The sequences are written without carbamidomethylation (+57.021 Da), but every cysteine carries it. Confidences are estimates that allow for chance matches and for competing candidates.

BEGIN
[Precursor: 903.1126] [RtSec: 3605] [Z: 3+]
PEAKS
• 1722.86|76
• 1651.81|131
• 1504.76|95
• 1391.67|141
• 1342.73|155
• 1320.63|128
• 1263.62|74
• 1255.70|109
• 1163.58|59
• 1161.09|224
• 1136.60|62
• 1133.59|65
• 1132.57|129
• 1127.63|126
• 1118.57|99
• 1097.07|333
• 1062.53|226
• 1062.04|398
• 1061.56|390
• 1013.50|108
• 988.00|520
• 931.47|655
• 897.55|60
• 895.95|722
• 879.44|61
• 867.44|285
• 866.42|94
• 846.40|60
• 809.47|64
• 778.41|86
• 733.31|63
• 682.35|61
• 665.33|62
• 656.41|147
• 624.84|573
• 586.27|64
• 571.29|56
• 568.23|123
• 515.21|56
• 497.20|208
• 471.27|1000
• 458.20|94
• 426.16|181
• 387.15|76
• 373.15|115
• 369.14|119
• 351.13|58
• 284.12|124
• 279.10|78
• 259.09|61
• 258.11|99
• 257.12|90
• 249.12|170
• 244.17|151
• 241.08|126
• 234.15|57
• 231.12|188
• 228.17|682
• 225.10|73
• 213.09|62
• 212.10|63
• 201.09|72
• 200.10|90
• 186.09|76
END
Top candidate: EEQGAAFLAGPSWDLPAAPGRDPAAGR
How sure: high
Close rivals: nothing close
Calculated monoisotopic mass: 2706.3150 Da; Share of listed intensity explained: 60%; Bonds covered: 12 of 26; Source protein: Prosaposin receptor GPR37 (GPR37, O15354); Organism: Homo sapiens; Neutral mass: 2706.316 Da; Residues the ladder does not order: P11-W13, L15-D22, P23-R27
Identified fragments:
int QG 186.09
int GAA 200.10
int DP 213.09
b2-H2O+ 241.08
int QGA 257.12
int EQ 258.11
b2+ 259.09
int DPA 284.12
b3-H2O+ 369.14
b3+ 387.15
b4-H2O+ 426.16
y5+ 471.27
b5-H2O+ 497.20
b5+ 515.21
b6-H2O+ 568.23
y13++ 624.84
y14++ 682.35
b7+ 733.31
b8+ 846.40
y17++ 867.44
y9-NH3+ 879.44
y18++ 895.95
y19++ 931.47
y20++ 988.00
y21++ 1061.56
y22++ 1097.07
y12-NH3+ 1118.57
y23++ 1132.57
y24++ 1161.09

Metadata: The sample was obtained from Homo sapiens. Peptides were produced with trypsin as the protease. Ion dissociation was performed by HCD.